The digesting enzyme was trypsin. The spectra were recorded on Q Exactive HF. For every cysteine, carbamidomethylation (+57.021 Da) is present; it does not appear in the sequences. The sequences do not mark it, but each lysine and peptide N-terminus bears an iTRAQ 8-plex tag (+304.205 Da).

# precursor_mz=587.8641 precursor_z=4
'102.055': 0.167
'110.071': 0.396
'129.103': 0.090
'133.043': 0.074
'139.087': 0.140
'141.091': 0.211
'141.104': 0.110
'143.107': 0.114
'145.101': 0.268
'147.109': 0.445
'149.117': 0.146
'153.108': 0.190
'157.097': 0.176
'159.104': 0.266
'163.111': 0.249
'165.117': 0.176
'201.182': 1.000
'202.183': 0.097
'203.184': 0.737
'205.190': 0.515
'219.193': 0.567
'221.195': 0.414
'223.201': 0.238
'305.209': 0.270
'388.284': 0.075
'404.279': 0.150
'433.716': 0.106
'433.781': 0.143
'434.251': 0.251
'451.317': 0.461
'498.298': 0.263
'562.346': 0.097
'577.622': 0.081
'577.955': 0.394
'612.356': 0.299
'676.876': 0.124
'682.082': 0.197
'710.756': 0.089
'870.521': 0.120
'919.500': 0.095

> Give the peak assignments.
451.317: y1, 612.356: b5++, 305.209: cleaved tag, 498.298: b3++, 434.251: b1, 102.055: imm E, 433.781: b2++, 676.876: b6++

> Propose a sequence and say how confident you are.
EKELDELKK
Confidence: secure

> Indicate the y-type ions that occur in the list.
y1.

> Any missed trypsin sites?
2 in total, after K2 and K8.

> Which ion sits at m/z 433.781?
The identity of the m/z 433.781 peak is b2++: the first 2 residues (EK), charge 2+.

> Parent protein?
Sodium/potassium-transporting ATPase subunit alpha (ATP1A2, A0A452G963), residues 27 to 35; it is shared, with other genes numbering 2.